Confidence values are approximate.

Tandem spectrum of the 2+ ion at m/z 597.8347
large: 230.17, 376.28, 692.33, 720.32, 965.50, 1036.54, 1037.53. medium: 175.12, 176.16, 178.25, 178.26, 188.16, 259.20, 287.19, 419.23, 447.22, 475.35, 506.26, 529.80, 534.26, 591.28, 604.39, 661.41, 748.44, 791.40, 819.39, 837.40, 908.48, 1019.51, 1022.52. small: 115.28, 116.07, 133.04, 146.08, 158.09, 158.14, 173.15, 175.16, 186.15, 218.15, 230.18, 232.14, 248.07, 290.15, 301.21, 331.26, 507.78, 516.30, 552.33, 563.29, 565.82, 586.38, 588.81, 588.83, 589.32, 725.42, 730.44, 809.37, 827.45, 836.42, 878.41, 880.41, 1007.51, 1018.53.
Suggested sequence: (tmt)-GC(cam)SGEVK(tmt)
Est. probability: 0.99
Mods: a TMT 6/10/11-plex tag on the N-terminus, carbamidomethylation on C2 and a TMT 6/10/11-plex tag on K7
Molecular formula: C44[13C]8H89N11[15N]2O16S
Calculated mass: 1193.6480 Da
Precursor mass error: +5.7 ppm
Bond coverage: 6 of 6
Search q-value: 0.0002
Organism: Desulfitobacterium hafniense
Ion assignments:
133.04,imm(C(cam))
230.17,whole tag
259.20,a1
287.19,b1
376.28,y1
419.23,a2
447.22,b2
475.35,y2
506.26,a3
534.26,b3
563.29,a4
586.38,y3-18
588.83,precursor-18(2+)
589.32,precursor-17(2+)
591.28,b4
604.39,y3
661.41,y4
692.33,a5
720.32,b5
730.44,y5-18
748.44,y5
791.40,a6
819.39,b6
908.48,y6

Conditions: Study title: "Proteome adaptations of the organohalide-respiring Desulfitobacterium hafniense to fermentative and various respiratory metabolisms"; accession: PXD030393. Source species: Desulfitobacterium hafniense DCB-2. Conditions of this sample: strain: DCB-2; material: cells; extract: OFF-Gel peptide fraction; fraction: 07. The proteins were cleaved with trypsin. MS2 spectra: HCD, acquired on Orbitrap Fusion Lumos.